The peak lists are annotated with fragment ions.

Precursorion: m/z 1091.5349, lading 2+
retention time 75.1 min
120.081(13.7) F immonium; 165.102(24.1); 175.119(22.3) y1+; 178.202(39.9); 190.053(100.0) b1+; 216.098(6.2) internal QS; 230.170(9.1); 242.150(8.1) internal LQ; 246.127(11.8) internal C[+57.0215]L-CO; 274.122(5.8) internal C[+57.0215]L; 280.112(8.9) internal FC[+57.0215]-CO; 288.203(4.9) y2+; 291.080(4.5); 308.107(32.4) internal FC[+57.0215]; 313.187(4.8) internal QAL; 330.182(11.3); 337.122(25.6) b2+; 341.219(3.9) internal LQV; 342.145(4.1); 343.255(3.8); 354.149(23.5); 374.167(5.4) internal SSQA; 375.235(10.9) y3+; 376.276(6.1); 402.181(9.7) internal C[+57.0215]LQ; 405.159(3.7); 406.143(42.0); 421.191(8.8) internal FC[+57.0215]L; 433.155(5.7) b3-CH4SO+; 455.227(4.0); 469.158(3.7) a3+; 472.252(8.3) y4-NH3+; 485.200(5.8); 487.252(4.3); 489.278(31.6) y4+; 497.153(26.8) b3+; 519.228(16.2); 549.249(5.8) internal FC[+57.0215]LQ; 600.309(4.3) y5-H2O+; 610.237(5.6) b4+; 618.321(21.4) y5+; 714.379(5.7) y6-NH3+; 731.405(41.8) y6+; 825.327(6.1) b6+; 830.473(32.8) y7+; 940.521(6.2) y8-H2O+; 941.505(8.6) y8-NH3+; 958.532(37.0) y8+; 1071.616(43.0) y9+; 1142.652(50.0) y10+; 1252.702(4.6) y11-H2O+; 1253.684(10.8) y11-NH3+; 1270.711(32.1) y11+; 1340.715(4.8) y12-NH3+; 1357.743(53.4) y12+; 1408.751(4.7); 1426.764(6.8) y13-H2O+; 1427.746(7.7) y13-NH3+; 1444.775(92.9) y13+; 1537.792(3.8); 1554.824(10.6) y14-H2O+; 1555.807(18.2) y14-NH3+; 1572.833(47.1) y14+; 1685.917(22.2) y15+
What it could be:
  [+42.0106]-M[+15.9949]FC[+57.0215]LQSSQALQVLENSLR	99%
Molecular formula: C92H152N26O31S2
Error: -0.3 ppm
Matched intensity: 82%
Bond coverage: 17 of 17
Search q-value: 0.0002
From protein: Glycine N-acyltransferase-like protein Keg1 (Keg1, Q9DCY0)
Residues: 1-18
Organism: Mus musculus
Measured neutral mass: 2181.055 Da
Residues the ladder does not order: none

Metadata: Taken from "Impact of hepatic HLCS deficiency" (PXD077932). organism=Mus musculus. The digesting enzyme was trypsin. The spectra come from Orbitrap Fusion Lumos, and fragmentation was by HCD.